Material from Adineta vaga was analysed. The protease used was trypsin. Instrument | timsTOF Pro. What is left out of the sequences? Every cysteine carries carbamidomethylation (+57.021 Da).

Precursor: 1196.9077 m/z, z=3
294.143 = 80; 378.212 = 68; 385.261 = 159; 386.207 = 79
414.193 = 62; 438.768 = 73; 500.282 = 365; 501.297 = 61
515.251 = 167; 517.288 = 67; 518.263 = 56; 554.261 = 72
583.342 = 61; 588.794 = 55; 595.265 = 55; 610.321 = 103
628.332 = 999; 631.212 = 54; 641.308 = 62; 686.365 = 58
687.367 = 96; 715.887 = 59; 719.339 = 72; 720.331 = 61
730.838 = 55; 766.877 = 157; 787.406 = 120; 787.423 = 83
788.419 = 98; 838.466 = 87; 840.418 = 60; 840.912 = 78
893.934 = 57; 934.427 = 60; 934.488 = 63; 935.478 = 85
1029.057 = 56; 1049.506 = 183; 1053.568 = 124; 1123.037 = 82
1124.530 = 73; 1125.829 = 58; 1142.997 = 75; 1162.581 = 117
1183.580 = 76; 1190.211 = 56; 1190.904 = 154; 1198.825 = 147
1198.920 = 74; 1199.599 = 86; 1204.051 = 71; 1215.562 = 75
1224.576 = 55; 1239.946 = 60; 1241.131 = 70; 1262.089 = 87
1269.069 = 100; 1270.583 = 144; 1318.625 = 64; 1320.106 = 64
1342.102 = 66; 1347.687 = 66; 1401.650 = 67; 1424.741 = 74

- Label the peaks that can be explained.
  385.26 [y3]; 500.28 [y4]; 686.37 [y5]; 787.41 [y6]; 934.49 [y7]; 1049.51 [y8]; 1162.58 [y9]; 766.88 [y12 2+]; 840.42 [y13 2+]; 1269.07 [y20 2+]; 1318.63 [y21 2+]; 515.25 [b5]; 628.33 [b6]; 838.47 [b8]; 1183.58 [b11]; 610.32 [b6-H2O]; 935.48 [b9-H2O]; 1190.90 [precursor-H2O 3+]; 840.91 [y13 2+ iso1]

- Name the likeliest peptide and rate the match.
  TLDGQIPLDVMYGDIDYFQNQLDFTWDPIR
Match probability: 99%
Could also be: none found

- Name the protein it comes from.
  Maltase (D4NWE4), residues 1294 to 1323; number of other genes with the same peptide: 1.

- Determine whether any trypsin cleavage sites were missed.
  Missed sites: 0.

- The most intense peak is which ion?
  m/z: 628.332 | Ion: b6 | Description: the first 6 residues (TLDGQI), charge 1+